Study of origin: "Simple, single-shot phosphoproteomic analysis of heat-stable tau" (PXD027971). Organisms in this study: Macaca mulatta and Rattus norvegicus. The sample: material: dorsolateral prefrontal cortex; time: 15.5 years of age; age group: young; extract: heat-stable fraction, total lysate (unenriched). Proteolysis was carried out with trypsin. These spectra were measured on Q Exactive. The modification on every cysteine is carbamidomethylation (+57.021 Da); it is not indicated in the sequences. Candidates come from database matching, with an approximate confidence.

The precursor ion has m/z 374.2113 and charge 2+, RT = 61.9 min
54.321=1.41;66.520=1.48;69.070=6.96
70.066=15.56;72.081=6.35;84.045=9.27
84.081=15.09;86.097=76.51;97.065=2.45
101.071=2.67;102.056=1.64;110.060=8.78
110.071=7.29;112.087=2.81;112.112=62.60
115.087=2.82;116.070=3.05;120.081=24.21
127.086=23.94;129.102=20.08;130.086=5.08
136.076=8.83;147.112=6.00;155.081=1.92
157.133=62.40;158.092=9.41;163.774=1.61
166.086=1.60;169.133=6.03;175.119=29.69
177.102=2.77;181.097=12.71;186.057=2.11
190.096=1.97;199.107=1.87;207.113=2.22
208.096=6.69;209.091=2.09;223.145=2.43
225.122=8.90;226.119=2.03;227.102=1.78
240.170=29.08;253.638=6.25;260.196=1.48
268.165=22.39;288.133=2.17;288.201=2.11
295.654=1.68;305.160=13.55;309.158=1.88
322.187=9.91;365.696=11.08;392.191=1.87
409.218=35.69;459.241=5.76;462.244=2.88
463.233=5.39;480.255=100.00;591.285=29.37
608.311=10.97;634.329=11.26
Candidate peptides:
- PGLASFR	65%
Neutral mass: 746.408 Da
Assignments: immonium P = 70.07; immonium L/I = 86.10; immonium R-NH3 = 112.09; immonium F = 120.08; a2 = 127.09; b2 = 155.08; y1-NH3 = 158.09; y1 = 175.12; a3 = 240.17; b3 = 268.17; y2-NH3 = 305.16; y2 = 322.19; precursor-NH3^2 = 365.70; y3-NH3 = 392.19; y3 = 409.22; y4-H2O = 462.24; y4-NH3 = 463.23; y4 = 480.26